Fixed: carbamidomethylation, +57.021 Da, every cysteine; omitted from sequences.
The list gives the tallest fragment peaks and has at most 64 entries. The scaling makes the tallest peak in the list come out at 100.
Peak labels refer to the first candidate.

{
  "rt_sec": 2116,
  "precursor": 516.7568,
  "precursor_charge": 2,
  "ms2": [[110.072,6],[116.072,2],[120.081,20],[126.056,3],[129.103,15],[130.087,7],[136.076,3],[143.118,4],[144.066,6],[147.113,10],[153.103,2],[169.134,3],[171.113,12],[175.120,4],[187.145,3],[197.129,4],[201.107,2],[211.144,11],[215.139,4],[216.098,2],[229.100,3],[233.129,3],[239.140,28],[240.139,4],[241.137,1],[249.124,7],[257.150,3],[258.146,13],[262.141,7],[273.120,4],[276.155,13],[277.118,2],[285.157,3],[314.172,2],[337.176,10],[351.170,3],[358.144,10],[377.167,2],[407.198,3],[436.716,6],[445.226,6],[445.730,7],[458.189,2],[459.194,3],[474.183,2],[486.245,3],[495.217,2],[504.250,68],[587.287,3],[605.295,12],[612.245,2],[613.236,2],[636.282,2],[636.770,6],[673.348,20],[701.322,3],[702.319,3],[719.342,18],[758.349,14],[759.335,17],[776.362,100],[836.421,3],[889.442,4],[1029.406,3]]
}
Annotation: 147.113 is y1 +K, 276.155 is y2 +E, 407.198 is y3 +M, 504.250 is y4 +P, 605.295 is y5 +T, 719.342 is y6 +N, 776.362 is y7 +G, 889.442 is y8 +I, 445.226 is y8²⁺, 144.066 is b1 +(ac)-T, 257.150 is b2 +I, 314.172 is b3 +G, 129.103 is y1-H2O, 130.087 is y1-NH3, 258.146 is y2-H2O, 486.245 is y4-H2O, 587.287 is y5-H2O, 701.322 is y6-H2O, 702.319 is y6-NH3, 351.170 is y6-H2O²⁺, 758.349 is y7-H2O, 759.335 is y7-NH3, 436.716 is y8-NH3²⁺, 239.140 is b2-H2O, 116.072 is a1, 143.118 is IG-CO internal, 171.113 is IG internal, 201.107 is PM-CO internal, 216.098 is NT internal, 229.100 is PM internal, 273.120 is GNT internal, 285.157 is IGN internal, 358.144 is PME internal, 459.194 is TPME internal, 445.730 is y8²⁺ iso1
Match: (ac)-TIGNTPMEK
Conf.: very high
Other candidates: none
Molecular formula: C43H73N11O16S; Precursor error: +3.2 ppm; Explained intensity: 74%; Protein: Photoreceptor-specific nuclear receptor (NR2E3, Q9Y5X4); Location: 394-402; Organism: Homo sapiens; Neutral mass: 1031.499 Da; Residues whose order the peaks leave open: none

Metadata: This sample is of Homo sapiens origin. Proteins were cut into peptides with trypsin. Fragmentation by HCD.